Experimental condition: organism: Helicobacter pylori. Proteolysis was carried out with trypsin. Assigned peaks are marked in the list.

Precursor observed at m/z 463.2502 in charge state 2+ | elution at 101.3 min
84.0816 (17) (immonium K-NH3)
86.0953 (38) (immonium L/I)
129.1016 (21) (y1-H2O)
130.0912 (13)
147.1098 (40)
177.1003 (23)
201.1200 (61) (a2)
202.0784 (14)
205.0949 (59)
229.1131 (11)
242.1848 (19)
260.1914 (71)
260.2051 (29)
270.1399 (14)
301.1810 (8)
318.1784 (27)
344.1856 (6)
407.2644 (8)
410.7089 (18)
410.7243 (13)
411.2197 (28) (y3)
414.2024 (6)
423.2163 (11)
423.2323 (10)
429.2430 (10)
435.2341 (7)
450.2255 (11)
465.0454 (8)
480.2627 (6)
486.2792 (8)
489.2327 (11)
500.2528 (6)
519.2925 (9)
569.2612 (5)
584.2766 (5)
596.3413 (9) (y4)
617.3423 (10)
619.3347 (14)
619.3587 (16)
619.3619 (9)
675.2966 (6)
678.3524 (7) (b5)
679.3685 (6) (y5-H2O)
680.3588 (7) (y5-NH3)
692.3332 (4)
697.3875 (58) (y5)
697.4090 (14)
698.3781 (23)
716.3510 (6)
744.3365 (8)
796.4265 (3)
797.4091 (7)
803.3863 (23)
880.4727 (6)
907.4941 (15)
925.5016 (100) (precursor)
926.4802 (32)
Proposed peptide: DITK(+57.02)YTK
Estimated confidence: leaning, 75%
Observed mass: 924.486 Da